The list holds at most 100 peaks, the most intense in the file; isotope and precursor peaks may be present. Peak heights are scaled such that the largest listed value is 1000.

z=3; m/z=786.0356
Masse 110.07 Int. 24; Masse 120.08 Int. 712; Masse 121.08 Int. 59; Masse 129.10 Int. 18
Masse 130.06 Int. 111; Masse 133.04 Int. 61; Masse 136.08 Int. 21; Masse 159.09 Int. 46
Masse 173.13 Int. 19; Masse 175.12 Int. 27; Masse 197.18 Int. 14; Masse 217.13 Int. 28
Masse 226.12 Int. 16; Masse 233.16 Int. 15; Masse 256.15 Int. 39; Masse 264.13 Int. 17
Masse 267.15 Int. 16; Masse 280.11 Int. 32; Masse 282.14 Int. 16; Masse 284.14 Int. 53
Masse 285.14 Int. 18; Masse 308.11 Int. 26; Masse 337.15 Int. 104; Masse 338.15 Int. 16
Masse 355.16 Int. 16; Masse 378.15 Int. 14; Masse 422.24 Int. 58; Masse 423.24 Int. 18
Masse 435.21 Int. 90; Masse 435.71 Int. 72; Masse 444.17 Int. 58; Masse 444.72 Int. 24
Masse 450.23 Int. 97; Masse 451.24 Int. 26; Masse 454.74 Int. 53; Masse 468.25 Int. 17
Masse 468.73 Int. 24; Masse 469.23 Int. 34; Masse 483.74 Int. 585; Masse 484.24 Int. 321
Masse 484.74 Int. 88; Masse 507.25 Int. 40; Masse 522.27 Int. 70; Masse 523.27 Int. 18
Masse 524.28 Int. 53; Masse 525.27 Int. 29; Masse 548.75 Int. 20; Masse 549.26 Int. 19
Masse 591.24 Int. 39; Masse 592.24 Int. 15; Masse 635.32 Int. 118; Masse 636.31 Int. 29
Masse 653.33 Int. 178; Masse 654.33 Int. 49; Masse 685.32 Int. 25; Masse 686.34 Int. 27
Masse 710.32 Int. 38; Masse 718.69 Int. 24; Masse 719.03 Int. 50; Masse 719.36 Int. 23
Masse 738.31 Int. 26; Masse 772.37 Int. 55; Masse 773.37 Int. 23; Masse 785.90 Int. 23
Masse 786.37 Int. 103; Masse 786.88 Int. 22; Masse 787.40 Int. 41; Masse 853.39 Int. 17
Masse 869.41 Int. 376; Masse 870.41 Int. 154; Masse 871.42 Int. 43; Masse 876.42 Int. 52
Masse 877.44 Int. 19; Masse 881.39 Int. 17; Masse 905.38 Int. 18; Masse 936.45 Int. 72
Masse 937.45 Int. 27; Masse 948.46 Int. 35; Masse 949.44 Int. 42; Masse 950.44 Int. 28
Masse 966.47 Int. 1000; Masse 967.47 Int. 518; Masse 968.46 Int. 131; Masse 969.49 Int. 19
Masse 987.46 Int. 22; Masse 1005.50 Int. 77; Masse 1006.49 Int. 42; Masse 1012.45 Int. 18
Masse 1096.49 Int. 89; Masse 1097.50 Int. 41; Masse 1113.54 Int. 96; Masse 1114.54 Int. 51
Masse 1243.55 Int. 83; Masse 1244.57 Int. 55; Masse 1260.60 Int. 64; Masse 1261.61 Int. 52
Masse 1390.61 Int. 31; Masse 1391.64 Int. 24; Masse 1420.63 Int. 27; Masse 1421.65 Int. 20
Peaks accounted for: F immonium at 120.08, F immonium M+1 at 121.08, C(cam) immonium at 133.04, Y immonium at 136.08, W immonium at 159.09, y1 at 175.12, PQ internal at 226.12, PW-CO internal at 256.15, C[+57.0215]F-CO internal at 280.11, PPS internal at 282.14, PW internal at 284.14, PW internal M+1 at 285.14, C[+57.0215]F internal at 308.11, b3-H2O at 337.15, b3-H2O M+1 at 338.15, b3 at 355.16, y7²⁺ at 435.21, y7²⁺ M+1 at 435.71, PWC[+57.0215] internal at 444.17, b4-H2O at 450.23, b4-H2O M+1 at 451.24, b4 at 468.25, y8²⁺ at 483.74, y8²⁺ M+1 at 484.24, y8²⁺ M+2 at 484.74, b5-H2O at 507.25, y4 at 522.27, PQIGQ internal at 524.28, b5 at 525.27, y9-NH3²⁺ at 548.75, y9-NH3²⁺ M+1 at 549.26, PWC[+57.0215]F internal at 591.24, b6-H2O at 635.32, b6-H2O M+1 at 636.31, b6 at 653.33, b6 M+1 at 654.33, y5 at 685.32, PWC[+57.0215]FF internal at 738.31, y6 at 772.37, y6 M+1 at 773.37, y7 at 869.41, y7 M+1 at 870.41, y7 M+2 at 871.42, b8 at 936.45, b8 M+1 at 937.45, y8-H2O at 948.46, y8-NH3 at 949.44, y8-NH3 M+1 at 950.44, y8 at 966.47, y8 M+1 at 967.47, b9 at 1096.49, b9 M+1 at 1097.50, y9 at 1113.54, y9 M+1 at 1114.54, b10 at 1243.55, y10 at 1260.60, y10 M+1 at 1261.61, b11 at 1390.61, y11 at 1420.63
Candidate peptides:
- EPQIGQPWC[+57.0215]FFPPSYPSYR	0.99
PTMs: carbamidomethylation on C9 | Formula: C112H150N26O29S | Calculated monoisotopic mass: 2355.0783 Da | Precursor error: +2.8 ppm | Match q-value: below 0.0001 | Protein: Lysosomal alpha-glucosidase (Gaa, P70699) | Organism: Mus musculus | Neutral mass: 2355.085 Da

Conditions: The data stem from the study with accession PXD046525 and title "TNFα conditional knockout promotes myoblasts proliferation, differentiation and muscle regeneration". Taxon: Mus musculus. Experimental condition: material: primary myoblasts; genotype: floxed control (Tnf flox); time: 2 days differentiation; extract: cytoplasmic protein fraction. Digestion: trypsin. Mass spectrometer Orbitrap Exploris 480, fragmentation HCD.